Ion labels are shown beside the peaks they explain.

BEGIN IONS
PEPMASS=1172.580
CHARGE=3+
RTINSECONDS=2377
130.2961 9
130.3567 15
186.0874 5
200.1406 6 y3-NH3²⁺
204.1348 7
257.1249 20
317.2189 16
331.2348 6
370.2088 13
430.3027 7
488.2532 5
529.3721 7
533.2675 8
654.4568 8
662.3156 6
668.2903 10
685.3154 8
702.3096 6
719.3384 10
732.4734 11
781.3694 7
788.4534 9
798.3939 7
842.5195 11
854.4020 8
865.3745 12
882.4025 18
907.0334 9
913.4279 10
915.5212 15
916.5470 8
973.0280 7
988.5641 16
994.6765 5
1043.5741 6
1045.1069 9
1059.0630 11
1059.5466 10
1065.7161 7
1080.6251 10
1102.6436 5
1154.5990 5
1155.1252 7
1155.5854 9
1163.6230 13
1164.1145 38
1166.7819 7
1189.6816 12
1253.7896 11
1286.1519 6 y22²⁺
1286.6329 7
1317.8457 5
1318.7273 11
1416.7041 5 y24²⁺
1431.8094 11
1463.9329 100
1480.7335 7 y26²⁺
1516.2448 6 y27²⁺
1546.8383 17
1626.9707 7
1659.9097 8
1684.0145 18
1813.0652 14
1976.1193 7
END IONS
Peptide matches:
#1 AVANEAGANFYTINGPEIMSKYVGETEENLRK, probability 30%
#2 AVANEAGANFYTINGPELMSKYVGETEENLRK, probability 30%
I/L variants: identical fragment masses.
Looks chimeric with: ANALYEGYPLSTALARPLIAIK [z=2] - 186.0874 = b2, 257.1249 = b3, 331.2348 = y3, 370.2088 = b4, 654.4568 = y6, 662.3156 = b6, 719.3384 = b7, 882.4025 = b8, 994.6765 = y9, 1065.7161 = y10, 1253.7896 = y12, 1463.9329 = y14, 1684.0145 = y16, 1813.0652 = y17, 1976.1193 = y18

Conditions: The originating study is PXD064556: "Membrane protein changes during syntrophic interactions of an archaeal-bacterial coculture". The study's record names Nitratidesulfovibrio vulgaris str. Hildenborough and Methanococcus maripaludis S2. Sample conditions: treatment: monoculture; material: whole cells; medium: CCMA medium, anaerobic, 37 °C; time: stationary phase. Protein digestion was performed with trypsin. The measurements used Orbitrap Exploris 480 as the mass spectrometer and HCD for fragmentation.